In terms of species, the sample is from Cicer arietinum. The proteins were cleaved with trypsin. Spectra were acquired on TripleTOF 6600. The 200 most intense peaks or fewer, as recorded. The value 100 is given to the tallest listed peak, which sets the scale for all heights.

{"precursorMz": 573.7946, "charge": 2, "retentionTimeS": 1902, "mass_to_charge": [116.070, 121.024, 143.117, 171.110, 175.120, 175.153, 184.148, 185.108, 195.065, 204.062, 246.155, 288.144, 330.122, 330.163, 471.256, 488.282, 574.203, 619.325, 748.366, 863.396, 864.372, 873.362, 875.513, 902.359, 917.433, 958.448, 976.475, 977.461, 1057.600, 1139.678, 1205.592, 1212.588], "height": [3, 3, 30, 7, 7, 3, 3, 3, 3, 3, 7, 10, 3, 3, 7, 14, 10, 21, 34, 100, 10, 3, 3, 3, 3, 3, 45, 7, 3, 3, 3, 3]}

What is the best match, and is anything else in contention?
GLIDEMELAR
Certainty: near certain
Also possible: none in contention

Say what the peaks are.
143.117 is a2, 171.110 is b2, 175.120 is y1, 246.155 is y2, 471.256 is y4-NH3, 488.282 is y4, 619.325 is y5, 748.366 is y6, 863.396 is y7, 958.448 is y8-H2O, 976.475 is y8

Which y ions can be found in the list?
y1, y2, y4, y5, y6, y7 and y8.

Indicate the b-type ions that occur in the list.
b2.

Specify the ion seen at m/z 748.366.
m/z 748.366, ion y6, the last 6 residues (EMELAR), charge 1+.